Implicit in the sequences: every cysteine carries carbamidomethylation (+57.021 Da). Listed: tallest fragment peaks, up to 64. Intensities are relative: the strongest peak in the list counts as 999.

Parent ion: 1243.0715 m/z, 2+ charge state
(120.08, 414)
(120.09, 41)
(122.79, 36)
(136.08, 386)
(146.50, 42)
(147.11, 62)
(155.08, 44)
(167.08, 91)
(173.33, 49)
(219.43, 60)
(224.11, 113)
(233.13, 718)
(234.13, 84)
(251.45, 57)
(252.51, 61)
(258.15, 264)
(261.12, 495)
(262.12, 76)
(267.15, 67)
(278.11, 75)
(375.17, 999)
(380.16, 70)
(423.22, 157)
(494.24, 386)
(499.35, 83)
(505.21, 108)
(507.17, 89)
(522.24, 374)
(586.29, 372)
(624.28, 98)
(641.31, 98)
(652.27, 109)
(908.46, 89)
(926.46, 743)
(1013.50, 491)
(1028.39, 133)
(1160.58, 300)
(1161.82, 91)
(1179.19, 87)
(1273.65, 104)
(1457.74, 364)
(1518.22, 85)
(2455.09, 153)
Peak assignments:
y1 +K 147.11
y3 +FE 423.22
y4 +Y 586.29
y8 926.46
y9 +S 1013.50
y10 +F 1160.58
y11 +I 1273.65
y13 +PS 1457.74
b2 +PY 261.12
b3 +N 375.17
b4 +F 522.24
y2-H2O 258.15
y8-H2O 908.46
b4-NH3 505.21
a2 233.13
a4 494.24
internal PG 155.08
internal YN 278.11
internal FDED 507.17
immonium F 120.08
immonium Y 136.08
Best candidate: PYNFFDEDPSIFSPGSVYFEK
Reliability: secure
Modifications: none | Molecular formula: C119H157N23O36 | Monoisotopic mass: 2484.1162 Da | Precursor error: +4.9 ppm | Share of listed intensity explained: 80% | From protein: Amine oxidase [copper-containing] 2 (AOC2, O75106) | Residues: 703-723 | Species: Homo sapiens | Precursor neutral mass: 2484.128 Da | Stretches of unproven order: P1-Y2, F5-D8, P9-S10, P14-V17, F19-E20

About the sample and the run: Source organism: Homo sapiens. Proteolysis was carried out with trypsin. Fragmentation = HCD.